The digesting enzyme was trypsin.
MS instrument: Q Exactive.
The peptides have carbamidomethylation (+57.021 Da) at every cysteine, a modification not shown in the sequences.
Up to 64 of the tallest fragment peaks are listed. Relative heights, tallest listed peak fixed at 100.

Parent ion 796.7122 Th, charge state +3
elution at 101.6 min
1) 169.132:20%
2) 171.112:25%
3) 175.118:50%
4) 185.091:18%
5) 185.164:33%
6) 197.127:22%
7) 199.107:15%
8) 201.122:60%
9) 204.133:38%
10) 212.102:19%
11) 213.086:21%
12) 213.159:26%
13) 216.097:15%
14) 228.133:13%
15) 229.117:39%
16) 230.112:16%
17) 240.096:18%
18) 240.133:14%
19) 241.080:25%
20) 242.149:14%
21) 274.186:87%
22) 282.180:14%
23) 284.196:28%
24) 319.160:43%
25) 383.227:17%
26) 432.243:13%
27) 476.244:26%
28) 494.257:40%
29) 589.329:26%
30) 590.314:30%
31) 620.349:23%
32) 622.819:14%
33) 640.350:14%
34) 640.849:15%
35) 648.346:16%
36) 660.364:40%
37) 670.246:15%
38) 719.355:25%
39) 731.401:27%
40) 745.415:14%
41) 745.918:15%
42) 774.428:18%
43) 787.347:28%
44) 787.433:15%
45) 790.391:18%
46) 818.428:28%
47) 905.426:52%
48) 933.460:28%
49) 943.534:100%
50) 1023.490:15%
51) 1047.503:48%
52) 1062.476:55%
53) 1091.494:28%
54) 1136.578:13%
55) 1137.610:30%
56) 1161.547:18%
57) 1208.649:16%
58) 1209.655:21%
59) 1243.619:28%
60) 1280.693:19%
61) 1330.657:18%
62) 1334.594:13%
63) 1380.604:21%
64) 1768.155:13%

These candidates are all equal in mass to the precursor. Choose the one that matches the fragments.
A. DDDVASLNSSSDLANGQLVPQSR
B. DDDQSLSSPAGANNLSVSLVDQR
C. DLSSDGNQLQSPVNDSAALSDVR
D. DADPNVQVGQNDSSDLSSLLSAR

C; DLSSDGNQLQSPVNDSAALSDVR.

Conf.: high, 99%
Ions assigned: y2 = 274.186; a2 = 201.122; y1 = 175.118; y10 = 1047.503; y6 = 660.364; b2 = 229.117; y8 = 818.428; y9 = 933.460; y12 = 1243.619; y7 = 731.401; y4 = 476.244; y5 = 589.329; y13 = 1330.657; y4-NH3++ = 230.112
Likely also present: TPIAAGHPSMNLLLR (2+, m/z 795.94): b2 = 199.107; b4 = 383.227; b7 = 648.346; y8 = 943.534; y10 = 1137.610; y11 = 1208.649